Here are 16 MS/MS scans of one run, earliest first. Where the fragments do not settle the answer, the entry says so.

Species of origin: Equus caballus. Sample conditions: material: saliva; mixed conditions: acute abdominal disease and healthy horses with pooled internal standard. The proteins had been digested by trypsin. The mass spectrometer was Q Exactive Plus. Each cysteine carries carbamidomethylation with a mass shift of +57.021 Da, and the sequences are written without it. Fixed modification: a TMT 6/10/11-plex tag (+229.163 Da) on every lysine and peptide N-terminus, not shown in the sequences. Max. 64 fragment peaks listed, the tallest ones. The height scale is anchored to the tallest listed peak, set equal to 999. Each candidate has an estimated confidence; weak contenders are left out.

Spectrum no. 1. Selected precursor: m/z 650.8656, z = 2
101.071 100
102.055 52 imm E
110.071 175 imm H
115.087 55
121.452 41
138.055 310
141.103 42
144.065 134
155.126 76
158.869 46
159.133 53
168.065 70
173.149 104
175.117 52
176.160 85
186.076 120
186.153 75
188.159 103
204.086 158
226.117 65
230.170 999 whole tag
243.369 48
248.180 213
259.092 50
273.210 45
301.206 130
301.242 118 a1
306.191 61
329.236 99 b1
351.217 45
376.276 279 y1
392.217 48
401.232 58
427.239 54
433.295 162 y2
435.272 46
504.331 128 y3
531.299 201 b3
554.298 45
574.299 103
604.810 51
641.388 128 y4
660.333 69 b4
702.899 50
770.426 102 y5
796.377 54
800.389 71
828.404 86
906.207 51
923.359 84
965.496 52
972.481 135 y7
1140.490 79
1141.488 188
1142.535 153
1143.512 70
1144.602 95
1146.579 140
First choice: VSDEHAGK [0.99]

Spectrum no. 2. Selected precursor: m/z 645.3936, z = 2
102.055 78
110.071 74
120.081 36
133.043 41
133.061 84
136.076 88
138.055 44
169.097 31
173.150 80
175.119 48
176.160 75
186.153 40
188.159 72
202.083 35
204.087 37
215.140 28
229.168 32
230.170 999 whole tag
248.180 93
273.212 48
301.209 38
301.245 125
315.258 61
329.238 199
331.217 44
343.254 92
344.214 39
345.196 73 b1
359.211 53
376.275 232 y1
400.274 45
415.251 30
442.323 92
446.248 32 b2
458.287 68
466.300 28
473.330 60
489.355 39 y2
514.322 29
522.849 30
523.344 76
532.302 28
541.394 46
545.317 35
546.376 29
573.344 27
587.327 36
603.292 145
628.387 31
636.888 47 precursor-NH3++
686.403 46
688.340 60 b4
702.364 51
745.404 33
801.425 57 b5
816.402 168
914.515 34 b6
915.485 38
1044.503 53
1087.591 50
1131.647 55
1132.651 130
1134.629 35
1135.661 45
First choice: DTQNLLK [0.70]

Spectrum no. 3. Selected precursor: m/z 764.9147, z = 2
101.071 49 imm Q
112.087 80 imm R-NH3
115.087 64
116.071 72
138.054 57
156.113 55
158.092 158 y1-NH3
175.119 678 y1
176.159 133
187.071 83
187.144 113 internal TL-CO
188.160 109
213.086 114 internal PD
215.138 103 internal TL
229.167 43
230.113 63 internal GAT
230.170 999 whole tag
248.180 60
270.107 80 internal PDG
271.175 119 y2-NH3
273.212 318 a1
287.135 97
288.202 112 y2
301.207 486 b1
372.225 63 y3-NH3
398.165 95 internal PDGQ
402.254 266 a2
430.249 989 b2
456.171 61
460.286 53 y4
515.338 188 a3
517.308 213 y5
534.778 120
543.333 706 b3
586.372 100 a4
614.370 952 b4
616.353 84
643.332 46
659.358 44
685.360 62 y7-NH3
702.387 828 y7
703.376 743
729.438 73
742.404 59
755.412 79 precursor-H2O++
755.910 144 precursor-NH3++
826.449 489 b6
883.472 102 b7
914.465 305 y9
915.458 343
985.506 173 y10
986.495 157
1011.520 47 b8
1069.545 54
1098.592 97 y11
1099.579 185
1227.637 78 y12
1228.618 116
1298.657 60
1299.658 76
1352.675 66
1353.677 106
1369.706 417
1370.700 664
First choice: AELAPDGQGATLR via the M+1 peak [0.85] or AELAPDGQ(deam)GATLR [0.05]
Deamidation and a 13C precursor both add about 1 Da.

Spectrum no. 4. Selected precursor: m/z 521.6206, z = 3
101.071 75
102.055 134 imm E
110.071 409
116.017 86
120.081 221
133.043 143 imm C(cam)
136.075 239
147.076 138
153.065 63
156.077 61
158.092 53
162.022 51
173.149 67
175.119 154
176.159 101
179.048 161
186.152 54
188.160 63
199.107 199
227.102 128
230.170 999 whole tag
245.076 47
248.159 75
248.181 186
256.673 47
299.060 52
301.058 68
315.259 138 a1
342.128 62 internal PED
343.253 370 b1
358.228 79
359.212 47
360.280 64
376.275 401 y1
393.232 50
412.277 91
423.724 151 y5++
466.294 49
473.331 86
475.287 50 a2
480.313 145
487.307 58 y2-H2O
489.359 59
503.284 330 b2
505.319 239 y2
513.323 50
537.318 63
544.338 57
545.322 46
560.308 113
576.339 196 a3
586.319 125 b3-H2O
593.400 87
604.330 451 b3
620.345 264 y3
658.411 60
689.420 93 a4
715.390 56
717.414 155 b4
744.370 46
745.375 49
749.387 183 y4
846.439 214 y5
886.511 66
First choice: ICTLPEDEK [0.99]

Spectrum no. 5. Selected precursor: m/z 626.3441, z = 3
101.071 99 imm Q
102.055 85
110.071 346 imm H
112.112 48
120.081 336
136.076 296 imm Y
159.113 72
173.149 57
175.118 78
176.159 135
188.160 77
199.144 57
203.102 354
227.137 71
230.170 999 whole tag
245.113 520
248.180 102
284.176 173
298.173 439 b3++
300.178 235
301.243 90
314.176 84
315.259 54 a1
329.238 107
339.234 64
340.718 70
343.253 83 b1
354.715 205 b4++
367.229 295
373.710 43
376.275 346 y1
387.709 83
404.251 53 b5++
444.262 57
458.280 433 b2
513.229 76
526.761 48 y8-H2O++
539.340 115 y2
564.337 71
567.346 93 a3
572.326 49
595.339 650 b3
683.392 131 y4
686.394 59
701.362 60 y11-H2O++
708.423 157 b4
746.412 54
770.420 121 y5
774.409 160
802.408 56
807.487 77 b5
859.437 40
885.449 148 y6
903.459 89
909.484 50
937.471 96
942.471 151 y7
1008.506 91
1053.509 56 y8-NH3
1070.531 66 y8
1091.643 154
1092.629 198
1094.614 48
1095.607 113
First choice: IDHLVQGDSGSYK [0.99]

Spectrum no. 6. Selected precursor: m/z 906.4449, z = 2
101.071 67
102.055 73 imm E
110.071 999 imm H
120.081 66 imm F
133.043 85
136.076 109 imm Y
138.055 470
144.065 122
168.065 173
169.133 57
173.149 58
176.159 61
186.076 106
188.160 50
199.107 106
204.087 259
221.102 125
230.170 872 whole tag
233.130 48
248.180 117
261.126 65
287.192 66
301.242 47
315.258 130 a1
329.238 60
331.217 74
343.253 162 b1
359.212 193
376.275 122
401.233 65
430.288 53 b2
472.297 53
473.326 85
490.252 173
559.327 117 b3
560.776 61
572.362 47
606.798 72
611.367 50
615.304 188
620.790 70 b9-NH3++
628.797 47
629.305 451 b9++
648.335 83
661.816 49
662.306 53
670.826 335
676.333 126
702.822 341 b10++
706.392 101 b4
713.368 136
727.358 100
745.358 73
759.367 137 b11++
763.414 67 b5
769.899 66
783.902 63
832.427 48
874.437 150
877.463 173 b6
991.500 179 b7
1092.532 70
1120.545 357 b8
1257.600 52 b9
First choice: ISEFGNNEHM(ox)ILY [0.99]

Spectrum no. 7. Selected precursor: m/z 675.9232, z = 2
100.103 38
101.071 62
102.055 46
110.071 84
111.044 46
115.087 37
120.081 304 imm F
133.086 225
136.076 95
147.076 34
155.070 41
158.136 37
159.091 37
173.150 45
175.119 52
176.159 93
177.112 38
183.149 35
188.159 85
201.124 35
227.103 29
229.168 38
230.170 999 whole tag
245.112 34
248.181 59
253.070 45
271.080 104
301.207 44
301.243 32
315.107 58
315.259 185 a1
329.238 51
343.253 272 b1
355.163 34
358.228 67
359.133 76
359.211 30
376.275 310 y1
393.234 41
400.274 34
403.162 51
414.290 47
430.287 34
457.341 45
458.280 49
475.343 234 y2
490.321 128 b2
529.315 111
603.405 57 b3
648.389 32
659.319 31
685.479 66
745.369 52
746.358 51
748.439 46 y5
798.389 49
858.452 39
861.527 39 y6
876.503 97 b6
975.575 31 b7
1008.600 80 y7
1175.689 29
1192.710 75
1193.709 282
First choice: IFLASDVK [0.95]

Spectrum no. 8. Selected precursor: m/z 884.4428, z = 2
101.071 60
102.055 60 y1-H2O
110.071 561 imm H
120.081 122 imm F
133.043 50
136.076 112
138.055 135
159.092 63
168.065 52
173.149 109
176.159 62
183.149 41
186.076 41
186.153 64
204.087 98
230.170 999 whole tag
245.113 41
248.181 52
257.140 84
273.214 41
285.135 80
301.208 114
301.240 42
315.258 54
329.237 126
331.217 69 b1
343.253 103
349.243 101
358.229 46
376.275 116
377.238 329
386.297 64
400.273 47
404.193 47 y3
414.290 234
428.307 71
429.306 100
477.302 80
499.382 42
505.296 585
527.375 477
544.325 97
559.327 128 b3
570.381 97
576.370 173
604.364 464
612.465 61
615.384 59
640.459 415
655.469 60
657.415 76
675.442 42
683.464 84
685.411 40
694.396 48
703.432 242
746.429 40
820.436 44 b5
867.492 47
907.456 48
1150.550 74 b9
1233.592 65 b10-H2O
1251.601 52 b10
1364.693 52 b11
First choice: TLDFNSAGDTIHFT [0.75]

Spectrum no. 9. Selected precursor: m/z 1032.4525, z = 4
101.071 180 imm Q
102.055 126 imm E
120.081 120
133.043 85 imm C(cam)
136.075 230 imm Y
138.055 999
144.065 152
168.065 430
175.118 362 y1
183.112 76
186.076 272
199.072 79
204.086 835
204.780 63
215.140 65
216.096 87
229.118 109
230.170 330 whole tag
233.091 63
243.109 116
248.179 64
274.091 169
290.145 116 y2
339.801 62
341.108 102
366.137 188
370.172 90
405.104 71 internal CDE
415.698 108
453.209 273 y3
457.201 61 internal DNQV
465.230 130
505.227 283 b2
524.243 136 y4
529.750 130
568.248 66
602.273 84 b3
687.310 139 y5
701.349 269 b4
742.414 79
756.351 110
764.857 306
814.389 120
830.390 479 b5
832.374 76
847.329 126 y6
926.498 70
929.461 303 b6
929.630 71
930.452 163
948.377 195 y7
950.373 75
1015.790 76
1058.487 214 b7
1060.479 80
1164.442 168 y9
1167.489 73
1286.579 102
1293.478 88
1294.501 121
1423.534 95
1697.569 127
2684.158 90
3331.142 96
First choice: CDPVEVELDNQVVTASQSNICDEESETCYAYDR via the M+2 peak [0.85]

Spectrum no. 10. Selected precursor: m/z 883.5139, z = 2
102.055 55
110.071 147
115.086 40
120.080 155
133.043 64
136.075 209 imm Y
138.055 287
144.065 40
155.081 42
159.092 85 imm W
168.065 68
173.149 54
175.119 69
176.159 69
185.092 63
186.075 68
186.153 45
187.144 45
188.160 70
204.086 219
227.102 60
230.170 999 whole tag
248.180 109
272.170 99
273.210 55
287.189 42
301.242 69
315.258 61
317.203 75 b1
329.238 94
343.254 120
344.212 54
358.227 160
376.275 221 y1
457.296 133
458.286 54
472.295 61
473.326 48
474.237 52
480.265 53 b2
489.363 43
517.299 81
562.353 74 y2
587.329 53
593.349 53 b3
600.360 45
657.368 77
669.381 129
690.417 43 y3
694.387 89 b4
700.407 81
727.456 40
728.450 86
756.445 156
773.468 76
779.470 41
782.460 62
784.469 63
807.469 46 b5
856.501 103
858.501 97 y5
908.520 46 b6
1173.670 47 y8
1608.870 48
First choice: SYLTLTPAQWK [0.99]

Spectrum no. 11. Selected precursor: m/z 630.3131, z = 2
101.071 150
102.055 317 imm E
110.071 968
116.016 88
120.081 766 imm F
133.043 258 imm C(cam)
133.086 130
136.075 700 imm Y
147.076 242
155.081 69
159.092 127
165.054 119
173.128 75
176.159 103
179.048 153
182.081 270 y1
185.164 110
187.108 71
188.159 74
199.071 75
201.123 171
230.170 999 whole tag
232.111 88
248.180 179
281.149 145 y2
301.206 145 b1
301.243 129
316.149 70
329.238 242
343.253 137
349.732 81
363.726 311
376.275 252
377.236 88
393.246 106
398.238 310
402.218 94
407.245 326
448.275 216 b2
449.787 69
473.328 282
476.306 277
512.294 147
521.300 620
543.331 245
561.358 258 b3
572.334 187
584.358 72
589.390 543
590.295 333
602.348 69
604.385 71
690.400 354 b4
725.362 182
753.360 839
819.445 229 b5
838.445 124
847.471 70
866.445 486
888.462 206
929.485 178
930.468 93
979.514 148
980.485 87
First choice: AFLEECVY [0.90]

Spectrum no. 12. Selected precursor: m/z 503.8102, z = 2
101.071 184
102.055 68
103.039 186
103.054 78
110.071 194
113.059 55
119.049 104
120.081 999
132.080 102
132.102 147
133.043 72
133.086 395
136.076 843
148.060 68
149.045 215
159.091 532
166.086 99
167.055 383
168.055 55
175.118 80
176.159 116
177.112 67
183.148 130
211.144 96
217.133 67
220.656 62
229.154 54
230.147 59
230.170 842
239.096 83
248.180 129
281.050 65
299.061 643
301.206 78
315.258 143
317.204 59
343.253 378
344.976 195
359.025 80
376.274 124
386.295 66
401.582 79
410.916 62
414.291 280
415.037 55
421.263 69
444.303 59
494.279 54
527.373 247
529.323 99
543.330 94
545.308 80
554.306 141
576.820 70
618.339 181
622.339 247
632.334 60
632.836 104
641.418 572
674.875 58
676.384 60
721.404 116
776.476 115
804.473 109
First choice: unidentified

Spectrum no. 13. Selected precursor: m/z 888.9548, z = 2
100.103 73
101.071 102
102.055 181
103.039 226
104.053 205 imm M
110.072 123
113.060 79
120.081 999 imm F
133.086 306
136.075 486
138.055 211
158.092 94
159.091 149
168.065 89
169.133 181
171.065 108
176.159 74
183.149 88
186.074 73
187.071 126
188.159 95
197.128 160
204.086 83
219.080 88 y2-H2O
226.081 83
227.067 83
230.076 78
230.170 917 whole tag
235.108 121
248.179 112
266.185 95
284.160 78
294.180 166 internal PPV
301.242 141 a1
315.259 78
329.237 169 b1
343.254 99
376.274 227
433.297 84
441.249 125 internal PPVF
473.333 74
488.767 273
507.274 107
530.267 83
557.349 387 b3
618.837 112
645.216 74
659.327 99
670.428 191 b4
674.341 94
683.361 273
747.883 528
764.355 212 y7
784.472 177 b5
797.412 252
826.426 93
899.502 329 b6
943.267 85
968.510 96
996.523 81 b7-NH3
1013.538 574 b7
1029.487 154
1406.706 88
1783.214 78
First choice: VLDINDNPPVFSMS [0.85]

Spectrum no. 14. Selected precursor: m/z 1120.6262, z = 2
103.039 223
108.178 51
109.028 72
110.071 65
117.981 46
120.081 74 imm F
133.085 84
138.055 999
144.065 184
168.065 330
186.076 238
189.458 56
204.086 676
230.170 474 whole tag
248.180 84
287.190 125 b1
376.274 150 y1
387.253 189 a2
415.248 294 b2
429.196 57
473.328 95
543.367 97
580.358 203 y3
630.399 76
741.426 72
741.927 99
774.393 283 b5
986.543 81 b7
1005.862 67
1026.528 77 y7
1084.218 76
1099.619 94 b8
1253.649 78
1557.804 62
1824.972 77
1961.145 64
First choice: GQPFDVLIITTEDGFK via the M+2 peak [0.99]

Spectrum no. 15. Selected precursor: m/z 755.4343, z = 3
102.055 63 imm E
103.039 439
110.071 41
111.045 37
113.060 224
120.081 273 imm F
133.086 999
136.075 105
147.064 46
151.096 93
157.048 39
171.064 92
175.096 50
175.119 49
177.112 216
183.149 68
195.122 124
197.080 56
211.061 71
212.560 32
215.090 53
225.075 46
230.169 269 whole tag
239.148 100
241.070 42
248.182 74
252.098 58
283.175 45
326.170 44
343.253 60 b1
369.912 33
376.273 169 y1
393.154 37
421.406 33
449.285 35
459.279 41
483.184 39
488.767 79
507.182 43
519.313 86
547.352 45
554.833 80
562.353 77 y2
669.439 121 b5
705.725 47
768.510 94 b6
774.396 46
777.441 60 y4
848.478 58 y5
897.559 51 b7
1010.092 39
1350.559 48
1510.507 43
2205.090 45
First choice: ILGGVVEGTAAAFANTWK via the M+1 peak [0.90]

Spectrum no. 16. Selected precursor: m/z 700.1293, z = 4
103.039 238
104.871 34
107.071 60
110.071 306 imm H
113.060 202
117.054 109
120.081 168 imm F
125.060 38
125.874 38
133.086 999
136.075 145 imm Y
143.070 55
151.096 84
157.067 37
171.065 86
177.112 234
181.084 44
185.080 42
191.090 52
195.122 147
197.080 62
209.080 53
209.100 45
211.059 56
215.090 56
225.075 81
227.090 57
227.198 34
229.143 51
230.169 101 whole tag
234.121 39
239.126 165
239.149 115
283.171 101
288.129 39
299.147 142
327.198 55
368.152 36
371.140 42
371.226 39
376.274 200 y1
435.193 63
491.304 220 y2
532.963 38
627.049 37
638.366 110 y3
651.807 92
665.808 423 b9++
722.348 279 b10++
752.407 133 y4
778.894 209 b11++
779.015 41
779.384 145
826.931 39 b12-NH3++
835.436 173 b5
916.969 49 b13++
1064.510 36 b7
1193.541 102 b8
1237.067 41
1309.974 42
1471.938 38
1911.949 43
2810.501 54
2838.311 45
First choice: ISEFENDEHIILYLVNFDK via the M+1 peak [0.99]